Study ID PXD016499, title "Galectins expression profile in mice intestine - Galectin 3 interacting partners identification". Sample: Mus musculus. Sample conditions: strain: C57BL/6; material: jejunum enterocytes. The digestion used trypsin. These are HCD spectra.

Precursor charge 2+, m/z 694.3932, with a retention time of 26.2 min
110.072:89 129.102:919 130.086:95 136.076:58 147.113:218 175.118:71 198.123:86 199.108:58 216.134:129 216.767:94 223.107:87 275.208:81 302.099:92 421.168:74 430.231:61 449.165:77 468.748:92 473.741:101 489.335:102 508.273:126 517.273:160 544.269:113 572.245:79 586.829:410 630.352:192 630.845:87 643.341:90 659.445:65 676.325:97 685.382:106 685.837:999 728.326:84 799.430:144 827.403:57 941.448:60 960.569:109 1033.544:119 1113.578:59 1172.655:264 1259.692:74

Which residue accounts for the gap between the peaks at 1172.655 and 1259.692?
Measured gap 87.037 versus residue mass 87.032: a match to serine (S).

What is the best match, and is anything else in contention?
* KSPDSDVAVTLKK [0.99]

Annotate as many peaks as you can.
* 129.102 = y1-H2O
* 586.829 = y11^2
* 1172.655 = y11
* 147.113 = y1
* 630.352 = y12^2
* 216.134 = b2
* 960.569 = y9
* 685.382 = parent-H2O^2
* 489.335 = y4
* 130.086 = y1-NH3
* 198.123 = b2-H2O
* 275.208 = y2
* 1259.692 = y12
* 659.445 = y6
* 1113.578 = b11
* 199.108 = b2-NH3
Probably co-isolated: EPEPHGVVGGPGEK/2 at m/z 694.84, with y4 430.231, y6 544.269, y7 643.341, y9 799.430, y11 1033.544